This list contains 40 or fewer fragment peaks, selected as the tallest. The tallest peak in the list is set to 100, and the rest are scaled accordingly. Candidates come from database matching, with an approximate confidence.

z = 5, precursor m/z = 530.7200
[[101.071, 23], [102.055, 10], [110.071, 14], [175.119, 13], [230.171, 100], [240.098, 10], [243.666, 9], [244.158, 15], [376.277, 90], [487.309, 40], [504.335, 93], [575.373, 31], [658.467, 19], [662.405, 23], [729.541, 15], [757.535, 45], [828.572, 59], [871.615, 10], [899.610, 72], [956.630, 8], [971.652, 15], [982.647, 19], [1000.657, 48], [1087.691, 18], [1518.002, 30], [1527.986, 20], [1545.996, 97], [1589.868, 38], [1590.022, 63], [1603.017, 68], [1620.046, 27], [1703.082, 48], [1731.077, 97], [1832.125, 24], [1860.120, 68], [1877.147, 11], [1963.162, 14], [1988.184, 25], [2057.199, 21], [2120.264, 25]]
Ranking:
1. [TMT6plex]-K[TMT6plex]AVAATSTK[TMT6plex]GQEQSAQK[TMT6plex]: 99%
PTMs: a TMT 6/10/11-plex tag on the N-terminus, a TMT 6/10/11-plex tag on K1, a TMT 6/10/11-plex tag on K9 and a TMT 6/10/11-plex tag on K17 | Chemical formula: C103[13C]16H205N27[15N]4O35 | Error: +0.1 ppm | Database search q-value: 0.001 | Protein: SEC23-interacting protein (SEC23IP, Q9Y6Y8) | Organism: Homo sapiens | Measured neutral mass: 2648.564 Da | Order not shown by the fragments: K1-A2, T8-K9
Peak annotations: cleaved tag at 230.171, b9 at 1545.996, b11 at 1731.077, y2 at 504.335, y1 at 376.277, b5 at 899.610, b10 at 1603.017, b12 at 1860.120, b4 at 828.572, a11 at 1703.082, b6 at 1000.657, b3 at 757.535, y2-NH3 at 487.309, y3 at 575.373, a9 at 1518.002, b13 at 1988.184, a12 at 1832.125, y4 at 662.405, imm. Q at 101.071, b14-H2O at 2057.199, b9-H2O at 1527.986, b2 at 658.467, b6-H2O at 982.647, b7 at 1087.691, a3 at 729.541, y2-NH3^2 at 244.158, imm. E at 102.055, a5 at 871.615

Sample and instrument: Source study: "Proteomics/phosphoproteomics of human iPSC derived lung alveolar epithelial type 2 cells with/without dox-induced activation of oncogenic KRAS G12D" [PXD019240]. The sample is from Homo sapiens. Sample details: strain: iPSC line with NKX2-1 GFP and SFTPC tdTomato reporters; material: iPSC-derived alveolar epithelial type 2 cells; genotype: doxycycline-inducible KRAS G12D in AAVS1; extract: whole proteome; tmt mix: doxycycline vs vehicle. Proteins were subjected to digestion with trypsin. Acquired on Q Exactive HF-X. Fragment m/z values are singly charged equivalents where a charge could be assigned, and as recorded otherwise.